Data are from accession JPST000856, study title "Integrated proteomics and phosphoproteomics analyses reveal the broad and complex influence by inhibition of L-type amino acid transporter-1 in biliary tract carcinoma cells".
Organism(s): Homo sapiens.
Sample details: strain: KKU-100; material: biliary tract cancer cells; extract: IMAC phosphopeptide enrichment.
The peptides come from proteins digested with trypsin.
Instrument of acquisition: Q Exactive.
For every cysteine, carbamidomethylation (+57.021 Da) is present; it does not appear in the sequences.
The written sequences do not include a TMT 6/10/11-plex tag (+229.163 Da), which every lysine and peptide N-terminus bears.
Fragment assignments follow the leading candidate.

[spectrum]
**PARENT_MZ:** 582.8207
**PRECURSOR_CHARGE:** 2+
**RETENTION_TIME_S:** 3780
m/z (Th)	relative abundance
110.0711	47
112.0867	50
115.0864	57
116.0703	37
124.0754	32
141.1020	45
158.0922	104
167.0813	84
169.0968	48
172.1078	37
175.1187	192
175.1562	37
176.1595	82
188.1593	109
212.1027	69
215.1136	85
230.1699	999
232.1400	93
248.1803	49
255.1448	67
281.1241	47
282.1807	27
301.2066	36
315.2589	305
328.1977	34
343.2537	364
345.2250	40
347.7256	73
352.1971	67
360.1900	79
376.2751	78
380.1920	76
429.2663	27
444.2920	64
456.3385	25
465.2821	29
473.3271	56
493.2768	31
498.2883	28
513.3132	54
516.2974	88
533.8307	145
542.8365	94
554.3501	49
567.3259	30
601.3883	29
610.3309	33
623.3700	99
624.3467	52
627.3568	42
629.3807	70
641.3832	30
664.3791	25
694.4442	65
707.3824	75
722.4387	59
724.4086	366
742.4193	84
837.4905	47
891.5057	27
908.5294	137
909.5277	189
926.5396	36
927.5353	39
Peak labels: 175.1187: y1 +R; 232.1400: y2 +G; 345.2250: y3 +L; 444.2920: y4 +V; 343.2537: b1 +L; 554.3501: b3 +PN; 158.0922: y1-NH3; 215.1136: y2-NH3; 328.1977: y3-NH3; 513.3132: y5-H3PO4; 627.3568: y6-H3PO4; 724.4086: y7-H3PO4; 623.3700: b4-H3PO4; 722.4387: b5-H3PO4; 315.2589: a1; 533.8307: prec-H3PO4++; 112.0867: imm R-NH3; 230.1699: whole tag
Putative IDs:
  LPNS[Phospho]VLGR (0.99)
Chemical formula: C45[13C]4H87N13[15N]O16P; Calculated mass: 1163.6267 Da; Matched intensity: 54%; Taxon: Homo sapiens